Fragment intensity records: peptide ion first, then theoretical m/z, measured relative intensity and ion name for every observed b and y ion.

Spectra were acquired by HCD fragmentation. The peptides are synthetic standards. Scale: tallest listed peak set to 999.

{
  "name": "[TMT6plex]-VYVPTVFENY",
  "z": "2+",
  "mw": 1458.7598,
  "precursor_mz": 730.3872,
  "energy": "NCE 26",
  "mz": [182.081,296.124,329.239,425.167,492.302,572.235,591.370,671.304,789.471,869.404,888.539,1035.608,1164.650,1278.693],
  "rel": [50,200,30,40,70,60,539,20,350,40,999,280,310,20],
  "ion": ["y(1)","y(2)","b(1)","y(3)","b(2)","y(4)","b(3)","y(5)","b(5)","y(7)","b(6)","b(7)","b(8)","b(9)"]
}

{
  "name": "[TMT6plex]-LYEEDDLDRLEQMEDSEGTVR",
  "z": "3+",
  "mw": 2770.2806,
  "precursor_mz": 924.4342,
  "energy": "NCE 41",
  "mz": [175.119,274.187,343.254,375.235,432.257,506.318,561.299,635.360,648.331,689.838,763.358,764.403,775.367,810.901,874.931,879.430,889.423,892.401,940.451,946.936,994.457,1004.450,1004.972,1023.441,1062.486,1107.541,1133.492,1151.500,1170.523,1199.034,1215.024,1222.568,1280.542,1299.092,1393.626],
  "rel": [949,110,669,40,579,290,60,310,999,90,200,210,290,120,140,300,240,150,40,120,609,30,60,200,190,70,90,140,20,30,30,170,150,30,120],
  "ion": ["y(1)","y(2)","b(1)","y(3)","y(4)","b(2)","y(5)","b(3)","y(6)","b(9)^2","y(7)","b(4)","y(13)^2","b(11)^2","b(12)^2","b(5)","y(15)^2","y(8)","b(13)^2","y(16)^2","b(6)","y(17)^2","b(14)^2","y(9)","b(15)^2","b(7)","y(19)^2","y(10)","b(17)^2","b(18)^2","y(20)^2","b(8)","y(11)","b(20)^2","y(12)"]
}

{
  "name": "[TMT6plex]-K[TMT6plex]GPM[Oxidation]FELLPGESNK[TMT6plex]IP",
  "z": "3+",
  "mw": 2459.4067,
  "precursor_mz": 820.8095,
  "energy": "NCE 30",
  "mz": [116.071,444.772,518.307,535.806,582.828,586.413,587.428,592.348,639.370,695.912,700.456,744.438,772.949,787.488,837.470,880.987,916.530,973.552,1070.604,1164.649,1183.688,1277.733,1296.772,1390.817],
  "rel": [10,20,20,340,280,20,30,40,639,999,30,40,30,80,30,10,10,50,649,20,60,40,20,80],
  "ion": ["y(1)","b(4)^2","b(5)^2","y(8)^2","b(6)^2","y(3)","b(1)","y(9)^2","b(7)^2","b(8)^2","y(4)","b(9)^2","b(10)^2","y(5)","b(11)^2","b(12)^2","y(6)","y(7)","y(8)","b(6)","y(9)","b(7)","y(10)","b(8)"]
}

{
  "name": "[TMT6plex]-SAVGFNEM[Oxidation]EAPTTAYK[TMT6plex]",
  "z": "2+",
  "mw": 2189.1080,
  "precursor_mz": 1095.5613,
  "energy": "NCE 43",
  "mz": [317.202,376.276,388.239,487.308,539.339,544.329,610.376,691.398,711.424,805.441,812.472,909.524,934.483,980.561,1109.604],
  "rel": [509,509,999,519,380,450,250,260,190,330,60,260,200,90,30],
  "ion": ["b(1)","y(1)","b(2)","b(3)","y(2)","b(4)","y(3)","b(5)","y(4)","b(6)","y(5)","y(6)","b(7)","y(7)","y(8)"]
}